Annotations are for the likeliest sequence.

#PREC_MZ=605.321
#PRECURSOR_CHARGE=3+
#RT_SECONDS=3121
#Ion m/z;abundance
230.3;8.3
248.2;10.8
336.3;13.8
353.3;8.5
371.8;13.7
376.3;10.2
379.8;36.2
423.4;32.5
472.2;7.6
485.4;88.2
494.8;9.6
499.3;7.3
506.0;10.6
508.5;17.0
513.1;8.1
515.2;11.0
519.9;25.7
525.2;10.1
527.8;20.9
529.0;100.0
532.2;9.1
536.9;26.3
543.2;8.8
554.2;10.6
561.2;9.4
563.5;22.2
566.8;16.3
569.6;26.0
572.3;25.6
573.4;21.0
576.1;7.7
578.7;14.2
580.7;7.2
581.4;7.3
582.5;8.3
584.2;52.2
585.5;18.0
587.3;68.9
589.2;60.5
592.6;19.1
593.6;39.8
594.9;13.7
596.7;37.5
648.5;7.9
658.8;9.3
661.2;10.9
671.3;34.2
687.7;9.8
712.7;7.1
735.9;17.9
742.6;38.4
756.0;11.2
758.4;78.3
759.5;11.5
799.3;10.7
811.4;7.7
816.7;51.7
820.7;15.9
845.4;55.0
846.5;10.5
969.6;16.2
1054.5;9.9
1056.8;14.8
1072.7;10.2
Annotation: 532.2 = y4; 661.2 = y5; 758.4 = y6; 379.8 = y6 2+; 845.4 = y7; 423.4 = y7 2+; 508.5 = y8 2+; 536.9 = y9 2+; 472.2 = b2; 671.3 = b4; 742.6 = b5; 799.3 = b6; 969.6 = b7; 485.4 = b7 2+; 1056.8 = b8; 529.0 = b8 2+; 756.0 = b12 2+; 820.7 = b13 2+; 515.2 = y4-NH3; 499.3 = y8-H2O 2+; 519.9 = b8-H2O 2+; 811.4 = b13-H2O 2+; 572.3 = y10 2+ or a3; 759.5 = y6 13C; 846.5 = y7 13C
Match: [+229.1629]-ELQAAGK[+42.0106]SPEDLER, 99%
Calculated monoisotopic mass: 1812.9420 Da
Intensity explained: 49%
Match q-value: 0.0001
Precursor neutral mass: 1812.941 Da
Order taken from the database: E1-L2, Q3-A4, D11-L12

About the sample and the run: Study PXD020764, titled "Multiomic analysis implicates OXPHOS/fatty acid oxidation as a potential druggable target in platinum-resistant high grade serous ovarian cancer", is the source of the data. Organism: Homo sapiens. Sample details: material: cells; health: high grade serous ovarian cancer; extract: acetyl-lysine peptide enrichment (acetylome); multiplexed conditions: cell line pairs (platinum-sensitive and resistant), carboplatin 8 h, 24 h or vehicle, plus bridge channel. Digestion protease: trypsin. Instrument: Orbitrap Fusion (fragmentation by CID). Fragment tolerance: 0.5 m/z.